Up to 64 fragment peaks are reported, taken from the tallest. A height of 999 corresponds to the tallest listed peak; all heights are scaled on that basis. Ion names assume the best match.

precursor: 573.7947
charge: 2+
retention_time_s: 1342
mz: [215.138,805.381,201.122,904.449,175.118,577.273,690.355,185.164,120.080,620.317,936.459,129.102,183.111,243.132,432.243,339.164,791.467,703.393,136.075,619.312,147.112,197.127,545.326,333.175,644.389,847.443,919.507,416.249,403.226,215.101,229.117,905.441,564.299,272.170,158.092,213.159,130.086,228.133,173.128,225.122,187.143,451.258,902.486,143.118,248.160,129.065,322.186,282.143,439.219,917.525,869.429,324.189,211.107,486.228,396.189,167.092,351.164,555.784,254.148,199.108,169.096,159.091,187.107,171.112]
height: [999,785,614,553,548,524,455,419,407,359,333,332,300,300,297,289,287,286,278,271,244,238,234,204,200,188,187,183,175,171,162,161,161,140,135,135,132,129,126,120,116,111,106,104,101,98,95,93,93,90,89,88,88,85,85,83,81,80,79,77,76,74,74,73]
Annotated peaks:
mz,ion
175.118,y1+
577.273,y4+
690.355,y5+
805.381,y6+
904.449,y7+
243.132,b2+
158.092,y1-NH3+
225.122,b2-H2O+
324.189,b3-H2O+
439.219,b4-H2O+
215.138,a2+
Hits:
1. EIVDIC[+57.0215]LER [low, 50%]
2. EIVDLC[+71.0371]LDR [low, 40%]
Observed mass: 1145.575 Da

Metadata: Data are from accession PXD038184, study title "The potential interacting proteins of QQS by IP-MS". Sample source (organism): Arabidopsis thaliana. Protease used: trypsin. Mass spectrometer: LTQ. Fragmentation method: HCD.